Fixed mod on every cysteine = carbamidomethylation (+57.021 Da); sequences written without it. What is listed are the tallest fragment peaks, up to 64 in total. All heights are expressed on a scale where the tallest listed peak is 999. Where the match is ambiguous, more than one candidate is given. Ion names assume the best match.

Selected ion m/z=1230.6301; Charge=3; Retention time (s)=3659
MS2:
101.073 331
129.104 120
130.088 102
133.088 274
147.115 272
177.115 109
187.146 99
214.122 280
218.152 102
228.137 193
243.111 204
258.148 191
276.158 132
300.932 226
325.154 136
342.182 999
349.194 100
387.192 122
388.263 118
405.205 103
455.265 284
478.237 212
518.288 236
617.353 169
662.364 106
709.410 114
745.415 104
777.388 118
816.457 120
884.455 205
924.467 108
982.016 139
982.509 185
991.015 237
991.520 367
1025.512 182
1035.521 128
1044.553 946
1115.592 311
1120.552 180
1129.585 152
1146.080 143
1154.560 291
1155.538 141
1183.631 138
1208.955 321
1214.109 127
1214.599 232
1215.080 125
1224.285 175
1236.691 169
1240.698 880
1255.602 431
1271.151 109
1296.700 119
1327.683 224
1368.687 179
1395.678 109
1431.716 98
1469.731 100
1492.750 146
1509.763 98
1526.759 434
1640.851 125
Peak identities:
991.520: b17 2+
101.073: imm(Q)
1208.955: prec-CH4SO 3+
147.115: y1
1327.683: b23 2+
884.455: b15 2+
258.148: y2-NH3
982.509: b17-H2O 2+
1120.552: b19-H2O 2+
1224.285: prec-H2O 3+
1129.585: b19 2+
1035.521: y9
1214.109: y21 2+
129.104: y1-H2O
388.263: y3
130.088: y1-NH3
1431.716: y13
Suggested sequence: LN[+0.9840]TDYVDTLLLHRPDTLM[+15.9949]EPAEVAEAFNDLQK as its M+1 isotope (0.55)
Observed mass: 3688.868 Da (M+1 peak)

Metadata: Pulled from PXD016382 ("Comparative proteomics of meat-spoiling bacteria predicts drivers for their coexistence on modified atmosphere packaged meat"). Conditions of this sample: material: bacterial cells; medium: meat simulation medium; time: exponential growth phase. Peptides were generated by digestion with trypsin. Instrument: Q Exactive HF-X, HCD.